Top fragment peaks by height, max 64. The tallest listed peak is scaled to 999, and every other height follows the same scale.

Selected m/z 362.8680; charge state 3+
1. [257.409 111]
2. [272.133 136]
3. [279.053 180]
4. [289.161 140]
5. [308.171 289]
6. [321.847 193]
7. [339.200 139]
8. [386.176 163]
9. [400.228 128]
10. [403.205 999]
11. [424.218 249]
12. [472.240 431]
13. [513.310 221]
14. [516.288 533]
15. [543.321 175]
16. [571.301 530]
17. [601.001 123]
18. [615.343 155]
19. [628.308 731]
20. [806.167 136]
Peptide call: KLDDVLNNR
Conf.: confident, 99%
Modified residues: none
Elemental formula: C45H79N15O16
Theoretical neutral mass: 1085.5829 Da
Bonds covered: 4 of 8
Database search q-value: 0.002
Measured neutral mass: 1085.582 Da
Order taken from the database: K1-D4, N8-R9
Annotation: {"y2": 289.161, "y3": 403.205, "y4": 516.288, "b4": 472.240, "y2-NH3": 272.133, "y3-NH3": 386.176, "b3-H2O": 339.200}

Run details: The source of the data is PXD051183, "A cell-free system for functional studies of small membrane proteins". The sample comes from Escherichia coli. Sample conditions: extract: anti-FLAG magnetic bead pull-down. Proteins were digested with trypsin. Measured on Orbitrap Exploris 480.